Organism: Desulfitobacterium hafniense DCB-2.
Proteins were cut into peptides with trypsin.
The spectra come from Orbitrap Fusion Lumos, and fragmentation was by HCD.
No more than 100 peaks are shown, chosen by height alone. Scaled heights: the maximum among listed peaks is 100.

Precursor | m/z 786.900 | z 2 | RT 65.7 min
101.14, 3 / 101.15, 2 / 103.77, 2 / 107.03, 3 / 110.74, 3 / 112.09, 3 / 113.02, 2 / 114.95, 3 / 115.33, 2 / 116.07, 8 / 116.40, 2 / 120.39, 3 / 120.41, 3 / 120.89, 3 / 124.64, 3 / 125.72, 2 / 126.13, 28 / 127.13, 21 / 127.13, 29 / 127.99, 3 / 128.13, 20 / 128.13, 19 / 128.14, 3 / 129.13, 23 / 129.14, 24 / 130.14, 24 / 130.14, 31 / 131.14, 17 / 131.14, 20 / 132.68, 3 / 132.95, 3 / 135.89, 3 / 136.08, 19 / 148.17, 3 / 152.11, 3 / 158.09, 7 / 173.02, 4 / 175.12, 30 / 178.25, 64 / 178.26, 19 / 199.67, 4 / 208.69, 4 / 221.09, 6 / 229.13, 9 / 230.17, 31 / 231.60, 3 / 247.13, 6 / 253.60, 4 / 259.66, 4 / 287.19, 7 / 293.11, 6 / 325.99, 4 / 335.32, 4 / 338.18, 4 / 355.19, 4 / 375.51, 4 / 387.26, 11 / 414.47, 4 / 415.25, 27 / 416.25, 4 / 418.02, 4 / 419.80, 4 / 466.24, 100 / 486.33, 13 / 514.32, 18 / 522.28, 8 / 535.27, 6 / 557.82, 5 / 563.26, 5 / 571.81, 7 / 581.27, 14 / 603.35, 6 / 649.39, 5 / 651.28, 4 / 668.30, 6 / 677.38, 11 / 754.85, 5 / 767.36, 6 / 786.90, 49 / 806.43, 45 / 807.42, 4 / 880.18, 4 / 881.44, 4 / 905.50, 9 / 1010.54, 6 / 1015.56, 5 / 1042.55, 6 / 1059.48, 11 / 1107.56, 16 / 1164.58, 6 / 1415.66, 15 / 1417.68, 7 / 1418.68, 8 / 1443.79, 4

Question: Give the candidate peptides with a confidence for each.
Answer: [TMT6plex]-GQVYEVSDGYAR
Match confidence: 99%
Not ruled out: -

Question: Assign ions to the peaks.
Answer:
| m/z | ion |
|---|---|
| 112.09 | R-NH3 immonium |
| 126.13 | tag reporter |
| 127.13 | tag reporter |
| 127.13 | tag reporter |
| 128.13 | tag reporter |
| 128.13 | tag reporter |
| 128.14 | tag reporter |
| 129.13 | tag reporter |
| 129.14 | tag reporter |
| 130.14 | tag reporter |
| 130.14 | tag reporter |
| 131.14 | tag reporter |
| 131.14 | tag reporter |
| 136.08 | Y immonium |
| 158.09 | y1-NH3 |
| 175.12 | y1 |
| 221.09 | int(GY) |
| 229.13 | y2-NH3 |
| 230.17 | tag ion |
| 287.19 | b1 |
| 293.11 | int(YE) |
| 387.26 | a2 |
| 415.25 | b2 |
| 466.24 | y4 |
| 486.33 | a3 |
| 514.32 | b3 |
| 563.26 | y5-H2O |
| 581.27 | y5 |
| 649.39 | a4 |
| 651.28 | y6-NH3 |
| 668.30 | y6 |
| 677.38 | b4 |
| 767.36 | y7 |
| 786.90 | prec++ |
| 806.43 | b5 |
| 905.50 | b6 |
| 1059.48 | y9 |
| 1107.56 | b8 |
| 1164.58 | b9 |

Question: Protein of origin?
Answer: Large ribosomal subunit protein bL9 (rplI, B8G0I9), residues 16 to 27.

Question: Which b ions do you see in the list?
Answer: b1, b2, b3, b4, b5, b6, b8 and b9.